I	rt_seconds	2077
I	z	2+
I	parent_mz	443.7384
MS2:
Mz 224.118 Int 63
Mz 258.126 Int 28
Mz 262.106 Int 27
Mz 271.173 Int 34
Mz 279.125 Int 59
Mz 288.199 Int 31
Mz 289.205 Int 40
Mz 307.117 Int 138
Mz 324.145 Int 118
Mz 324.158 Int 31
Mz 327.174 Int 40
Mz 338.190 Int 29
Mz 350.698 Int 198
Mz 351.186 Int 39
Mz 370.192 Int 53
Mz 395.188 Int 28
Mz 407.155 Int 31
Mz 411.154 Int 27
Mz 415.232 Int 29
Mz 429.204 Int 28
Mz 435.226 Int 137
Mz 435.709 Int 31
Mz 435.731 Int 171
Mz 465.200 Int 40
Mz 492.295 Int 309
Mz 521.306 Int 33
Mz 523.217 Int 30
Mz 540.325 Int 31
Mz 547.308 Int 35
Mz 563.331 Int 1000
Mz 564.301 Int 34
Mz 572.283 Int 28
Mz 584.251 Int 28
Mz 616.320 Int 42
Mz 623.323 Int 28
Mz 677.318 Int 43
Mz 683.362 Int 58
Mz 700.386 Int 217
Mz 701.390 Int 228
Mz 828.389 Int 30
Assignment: WHAGFIR (confidence 0.45) or WHAGFLR (confidence 0.45)
Matched peaks, taking the likeliest candidate:
  271.173 y2-17
  288.199 y2
  324.145 b2
  350.698 y6^2+
  395.188 b3
  435.226 prec-17^2+
  492.295 y4
  563.331 y5
  683.362 y6-17
  700.386 y6

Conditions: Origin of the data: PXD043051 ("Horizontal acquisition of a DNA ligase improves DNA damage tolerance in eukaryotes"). The sample was sourced from Adineta vaga. The sample: material: whole animal soluble protein extract. The protease used was trypsin. The experiment used timsTOF Pro as its mass spectrometer.